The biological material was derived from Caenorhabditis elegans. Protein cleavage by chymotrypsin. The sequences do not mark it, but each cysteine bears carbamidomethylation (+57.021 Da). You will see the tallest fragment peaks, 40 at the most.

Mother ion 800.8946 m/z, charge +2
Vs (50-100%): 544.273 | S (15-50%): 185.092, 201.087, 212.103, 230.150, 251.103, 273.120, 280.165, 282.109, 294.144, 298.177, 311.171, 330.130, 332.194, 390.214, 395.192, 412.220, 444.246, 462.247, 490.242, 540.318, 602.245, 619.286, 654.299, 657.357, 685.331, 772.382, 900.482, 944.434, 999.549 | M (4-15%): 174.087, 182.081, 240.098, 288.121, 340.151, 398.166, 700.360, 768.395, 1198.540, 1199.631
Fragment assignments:
- 544.273: y5
- 900.482: y8
- 944.434: b9
- 657.357: y6
- 332.194: y3
- 772.382: y7
- 602.245: b6
- 330.130: internal AEE
- 999.549: y9
- 273.120: b3
- 700.360: y13^2
- 174.087: a2
- 398.166: internal PDNA
- 288.121: internal SAE
- 1199.631: y11
Top hit: NSAEEAVKDIPDNAK, 0.99
Modified residues: none
Molecular formula: C66H109N19O27
Matched intensity: 39%
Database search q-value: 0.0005
Measured neutral mass: 1599.775 Da
Termini: one end was not made by the enzyme